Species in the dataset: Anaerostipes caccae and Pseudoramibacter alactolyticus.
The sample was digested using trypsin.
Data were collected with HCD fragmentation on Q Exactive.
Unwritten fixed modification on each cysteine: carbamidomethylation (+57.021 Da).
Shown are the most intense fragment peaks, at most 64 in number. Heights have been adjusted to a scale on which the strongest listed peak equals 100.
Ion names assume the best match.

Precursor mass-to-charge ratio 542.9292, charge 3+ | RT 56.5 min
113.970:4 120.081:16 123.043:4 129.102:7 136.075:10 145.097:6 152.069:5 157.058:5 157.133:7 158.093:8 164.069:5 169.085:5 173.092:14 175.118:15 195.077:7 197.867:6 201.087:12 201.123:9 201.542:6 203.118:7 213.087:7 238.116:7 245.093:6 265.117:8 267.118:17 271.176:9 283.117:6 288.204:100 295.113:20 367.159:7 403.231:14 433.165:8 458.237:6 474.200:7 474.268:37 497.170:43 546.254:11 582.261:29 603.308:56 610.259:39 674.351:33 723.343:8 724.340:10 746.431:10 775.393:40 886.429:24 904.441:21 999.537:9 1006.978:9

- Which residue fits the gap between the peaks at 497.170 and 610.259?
  The observed gap, 113.089, agrees with the residue mass of leucine or isoleucine (L/I), 113.084.

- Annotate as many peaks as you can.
  120.081 imm(F), 145.097 internal TA-CO, 158.093 y1-NH3+, 173.092 internal TA, 175.118 y1+, 201.087 internal AE, 267.118 a2+, 271.176 y2-NH3+, 288.204 y2+, 295.113 b2+, 403.231 y3+, 474.268 y4+, 497.170 b4+, 546.254 b5-CH4SO+, 582.261 a5+, 603.308 y5+, 610.259 b5+, 674.351 y6+, 723.343 b6+, 775.393 y7+, 886.429 y8-H2O+, 904.441 y8+

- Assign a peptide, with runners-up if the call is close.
  M(ox)FSDIIETAEADLR
Reliability: 99%

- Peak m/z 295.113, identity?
  The identity of the m/z 295.113 peak is b2+: the first 2 residues (MF), charge 1+.

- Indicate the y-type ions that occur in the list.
  y1, y2, y3, y4, y5, y6, y7 and y8.

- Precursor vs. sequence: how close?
  Calculated m/z 542.9275 implies an error of +3.1 ppm.